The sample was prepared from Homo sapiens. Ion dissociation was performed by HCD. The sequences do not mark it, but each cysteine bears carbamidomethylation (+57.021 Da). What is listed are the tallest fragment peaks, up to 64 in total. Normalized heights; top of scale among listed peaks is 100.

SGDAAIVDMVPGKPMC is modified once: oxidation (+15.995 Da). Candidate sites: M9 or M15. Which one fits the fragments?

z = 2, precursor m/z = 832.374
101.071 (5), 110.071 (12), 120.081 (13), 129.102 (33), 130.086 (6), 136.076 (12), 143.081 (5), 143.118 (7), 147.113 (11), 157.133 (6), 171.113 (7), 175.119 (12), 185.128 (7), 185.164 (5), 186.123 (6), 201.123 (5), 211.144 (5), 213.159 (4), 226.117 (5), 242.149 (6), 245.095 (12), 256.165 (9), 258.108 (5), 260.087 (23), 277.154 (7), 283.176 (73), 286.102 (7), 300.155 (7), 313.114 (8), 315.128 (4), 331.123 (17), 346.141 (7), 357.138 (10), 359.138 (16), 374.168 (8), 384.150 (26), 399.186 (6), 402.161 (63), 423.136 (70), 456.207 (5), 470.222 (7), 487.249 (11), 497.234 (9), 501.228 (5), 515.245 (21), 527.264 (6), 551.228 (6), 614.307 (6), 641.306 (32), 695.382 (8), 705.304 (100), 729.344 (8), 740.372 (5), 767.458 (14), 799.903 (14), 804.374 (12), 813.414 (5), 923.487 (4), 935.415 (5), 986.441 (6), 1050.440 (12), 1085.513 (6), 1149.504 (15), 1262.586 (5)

The modification sits at M15, so the peptide is SGDAAIVDMVPGKPM[Oxidation]C. There is a fit between y3 at 423.136, y6 at 705.304 and y7 at 804.374 and M15, and none between y3 at 423.136, y6 at 705.304 and y7 at 804.374 and M9.

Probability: 90%
Peak labels: 705.304 -> y6 | 283.176 -> internal PGK | 423.136 -> y3 | 402.161 -> b5 | 641.306 -> y6-64 | 384.150 -> b5-18 | 260.087 -> b3 | 515.245 -> b6 | 331.123 -> b4 | 359.138 -> y3-64 | 1149.504 -> y10 | 804.374 -> y7 | 1050.440 -> y9 | 245.095 -> internal PM[Oxidation] | 487.249 -> a6 | 497.234 -> b6-18 | 256.165 -> internal AAI | 729.344 -> b8 | 313.114 -> b4-18 | 374.168 -> a5 | 185.128 -> internal AI | 346.141 -> internal VDM | 157.133 -> internal AI-28 | 614.307 -> b7 | 551.228 -> y4 | 1085.513 -> y10-64 | 186.123 -> internal GK | 527.264 -> internal PGKPM[Oxidation] | 986.441 -> y9-64 | 935.415 -> y8 | 185.164 -> internal IV-28 | 740.372 -> y7-64 | 143.081 -> internal AA | 258.108 -> internal DAA | 1262.586 -> y11 | 315.128 -> internal GDAA | 213.159 -> internal IV